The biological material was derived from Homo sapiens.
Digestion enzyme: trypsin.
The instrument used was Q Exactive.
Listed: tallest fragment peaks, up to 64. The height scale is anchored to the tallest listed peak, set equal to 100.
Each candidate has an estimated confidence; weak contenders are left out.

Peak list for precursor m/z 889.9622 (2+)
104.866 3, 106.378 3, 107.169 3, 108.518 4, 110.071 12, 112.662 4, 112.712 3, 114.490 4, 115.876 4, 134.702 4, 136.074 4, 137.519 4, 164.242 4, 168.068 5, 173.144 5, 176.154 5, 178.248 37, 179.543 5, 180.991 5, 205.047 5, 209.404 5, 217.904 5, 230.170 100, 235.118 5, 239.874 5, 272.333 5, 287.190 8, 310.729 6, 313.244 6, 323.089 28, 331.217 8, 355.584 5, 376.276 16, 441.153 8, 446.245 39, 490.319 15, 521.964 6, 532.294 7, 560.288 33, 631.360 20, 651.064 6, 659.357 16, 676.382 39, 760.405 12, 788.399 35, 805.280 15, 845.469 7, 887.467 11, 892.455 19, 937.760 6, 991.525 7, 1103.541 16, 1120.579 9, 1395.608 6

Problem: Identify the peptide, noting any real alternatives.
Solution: [TMT6plex]-TDNVEVTDGENK[TMT6plex] (99%)

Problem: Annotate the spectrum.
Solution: y1+ at 376.276, y2+ at 490.319, y4+ at 676.382, y6+ at 892.455, y7+ at 991.525, b1+ at 331.217, b2+ at 446.245, b3+ at 560.288, b4+ at 659.357, b5+ at 788.399, b6+ at 887.467, b8+ at 1103.541, a3+ at 532.294, a4+ at 631.360, a5+ at 760.405, whole tag at 230.170

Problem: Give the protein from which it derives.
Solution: PHD finger protein 3 (PHF3, Q92576), residues 1510 to 1521.

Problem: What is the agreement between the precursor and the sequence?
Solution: Theory gives m/z 889.9623; the error is then -0.1 ppm.

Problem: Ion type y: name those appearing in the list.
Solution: y1, y2, y4, y6 and y7.

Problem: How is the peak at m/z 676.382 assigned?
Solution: The signal at m/z 676.382 is annotated y4+: the last 4 residues (GENK), charge 1+.